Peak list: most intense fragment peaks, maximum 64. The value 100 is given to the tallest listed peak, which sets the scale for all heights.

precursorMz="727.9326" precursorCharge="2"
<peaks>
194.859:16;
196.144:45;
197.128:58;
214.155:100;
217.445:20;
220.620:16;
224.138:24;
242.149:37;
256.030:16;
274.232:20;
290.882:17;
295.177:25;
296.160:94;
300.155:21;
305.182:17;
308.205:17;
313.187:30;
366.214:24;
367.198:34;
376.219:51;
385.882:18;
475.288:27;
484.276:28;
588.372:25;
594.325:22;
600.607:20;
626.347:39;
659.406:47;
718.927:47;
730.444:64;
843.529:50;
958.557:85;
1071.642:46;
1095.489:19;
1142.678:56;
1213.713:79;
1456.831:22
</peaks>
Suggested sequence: QIAALDIAALVAGTK [99%]
Elemental formula: C65H115N17O20
Calculated monoisotopic mass: 1453.8504 Da
Precursor error: +0.1 ppm
Matched intensity: 73%
Bond coverage: 11 of 14
Protein's organism: Chlorobaculum tepidum
Order not shown by the fragments: Q1-I2, G13-K15
Fragment matches: [(214.155, "a2"), (224.138, "b2-H2O"), (242.149, "b2"), (295.177, "b3-H2O"), (296.160, "b3-NH3"), (300.155, "int ALD"), (305.182, "y3"), (313.187, "b3"), (366.214, "b4-H2O"), (367.198, "b4-NH3"), (376.219, "y4"), (475.288, "y5"), (588.372, "y6"), (594.325, "b6-H2O"), (659.406, "y7"), (718.927, "precursor-H2O^2"), (730.444, "y8"), (843.529, "y9"), (958.557, "y10"), (1071.642, "y11"), (1142.678, "y12"), (1213.713, "y13")]

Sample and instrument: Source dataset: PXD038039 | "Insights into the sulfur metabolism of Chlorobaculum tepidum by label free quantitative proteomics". The analysed material came from Chlorobaculum tepidum TLS. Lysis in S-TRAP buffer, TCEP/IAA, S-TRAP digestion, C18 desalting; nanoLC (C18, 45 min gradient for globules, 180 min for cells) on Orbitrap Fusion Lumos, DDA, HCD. Recorded for this sample: material: extracellular sulfur globules; time: 20 hours post incubation. Protein cleavage by trypsin. The peptide ions were fragmented by HCD.